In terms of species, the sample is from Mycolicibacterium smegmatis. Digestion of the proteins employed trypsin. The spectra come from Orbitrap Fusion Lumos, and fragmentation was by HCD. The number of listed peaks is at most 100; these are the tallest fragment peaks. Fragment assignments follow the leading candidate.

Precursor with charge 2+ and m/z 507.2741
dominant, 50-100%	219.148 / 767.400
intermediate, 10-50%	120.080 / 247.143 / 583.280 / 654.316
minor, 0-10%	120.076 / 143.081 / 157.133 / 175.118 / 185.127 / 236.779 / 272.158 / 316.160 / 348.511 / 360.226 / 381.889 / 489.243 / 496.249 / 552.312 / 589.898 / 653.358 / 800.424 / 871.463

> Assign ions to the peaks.
175.12,y1
496.25,y4
583.28,y5
654.32,y6
767.40,y7
247.14,b2
360.23,b3
316.16,y3-NH3
219.15,a2
157.13,internal LA-CO
185.13,internal LA
272.16,internal LAS
120.08,F immonium

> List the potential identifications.
  FVLASYGTR, 0.99

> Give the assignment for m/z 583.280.
The peak at m/z 583.280 is assigned to y5, which represents the last 5 residues (SYGTR), charge 1+.

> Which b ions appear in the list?
b2 and b3.